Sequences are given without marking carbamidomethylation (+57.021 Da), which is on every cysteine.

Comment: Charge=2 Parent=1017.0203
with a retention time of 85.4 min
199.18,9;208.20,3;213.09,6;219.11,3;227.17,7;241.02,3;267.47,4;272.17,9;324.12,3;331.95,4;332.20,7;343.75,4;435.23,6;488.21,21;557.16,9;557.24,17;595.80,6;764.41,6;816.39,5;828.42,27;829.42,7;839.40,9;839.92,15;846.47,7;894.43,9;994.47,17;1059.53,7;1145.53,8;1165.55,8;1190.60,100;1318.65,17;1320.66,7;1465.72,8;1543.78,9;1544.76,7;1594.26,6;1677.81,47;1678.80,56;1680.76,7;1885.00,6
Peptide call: LLQPDFQPVCASQLYPR picked at isotope +1
Confidence: 90%
Theoretical neutral mass: 2031.0248 Da
Intensity explained: 63%
Bonds covered: 8 of 16
Precursor neutral mass: 2032.026 Da (M+1 peak)
Residues whose order the peaks leave open: P4-D5, P8-V9, C10-L14, P16-R17
Peak annotations: a2 (199.18) | int. PD (213.09) | b2 (227.17) | y2 (272.17) | y3 (435.23) | int. QPDF (488.21) | y10²⁺ (595.80) | y14²⁺ (839.40) | y15-H2O²⁺ (894.43) | y8 (994.47) | y10 (1190.60) | y11 (1318.65) | y12 (1465.72) | y14 (1677.81) | y14 13C (1678.80)

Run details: Species sampled: Homo sapiens. Sample conditions: strain: NB4; material: cells; medium: RPMI-1640; method: label-free nanoLC-MS/MS, Q Exactive, Top10 HCD. Enzyme: trypsin. Precursor fragmentation: HCD.